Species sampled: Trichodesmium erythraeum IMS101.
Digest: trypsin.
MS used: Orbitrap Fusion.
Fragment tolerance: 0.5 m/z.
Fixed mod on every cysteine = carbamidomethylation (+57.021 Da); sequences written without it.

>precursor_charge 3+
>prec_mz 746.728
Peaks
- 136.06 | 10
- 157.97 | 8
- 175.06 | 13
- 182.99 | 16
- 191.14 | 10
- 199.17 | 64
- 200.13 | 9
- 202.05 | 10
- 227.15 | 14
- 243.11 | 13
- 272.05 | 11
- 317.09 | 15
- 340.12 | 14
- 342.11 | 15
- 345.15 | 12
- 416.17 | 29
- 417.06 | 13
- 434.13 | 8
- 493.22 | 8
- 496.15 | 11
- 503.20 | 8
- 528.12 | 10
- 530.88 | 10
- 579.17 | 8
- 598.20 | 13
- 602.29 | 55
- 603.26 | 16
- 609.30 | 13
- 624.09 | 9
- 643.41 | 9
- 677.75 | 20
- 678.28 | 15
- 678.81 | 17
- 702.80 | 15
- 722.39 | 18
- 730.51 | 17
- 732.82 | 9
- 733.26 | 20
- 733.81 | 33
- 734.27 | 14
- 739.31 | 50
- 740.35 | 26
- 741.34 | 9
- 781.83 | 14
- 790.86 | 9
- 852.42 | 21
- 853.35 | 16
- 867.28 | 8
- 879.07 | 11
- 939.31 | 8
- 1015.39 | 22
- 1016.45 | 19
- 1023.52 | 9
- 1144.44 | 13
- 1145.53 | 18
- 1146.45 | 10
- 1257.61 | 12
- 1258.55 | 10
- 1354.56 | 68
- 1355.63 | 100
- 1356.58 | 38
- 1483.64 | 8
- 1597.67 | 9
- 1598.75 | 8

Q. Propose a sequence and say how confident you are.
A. LIDSNVNQPLEYLHWAGIR
Chance of being right: 99%

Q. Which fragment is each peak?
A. y1 = 175.06; y3 = 345.15; y4 = 416.17; y5 = 602.29; y6 = 739.31; y7 = 852.42; y8 = 1015.39; y9 = 1144.44; y10 = 1257.61; y11 = 1354.56; y11++ = 677.75; b2 = 227.15; b3 = 342.11; b5++ = 272.05; y1-NH3 = 157.97; y6-NH3 = 722.39; y12-H2O++ = 732.82; b8-NH3 = 867.28; b18-H2O++ = 1023.52; a2 = 199.17; imm Y = 136.06; y5 13C = 603.26; y6 13C = 740.35; y10 13C = 1258.55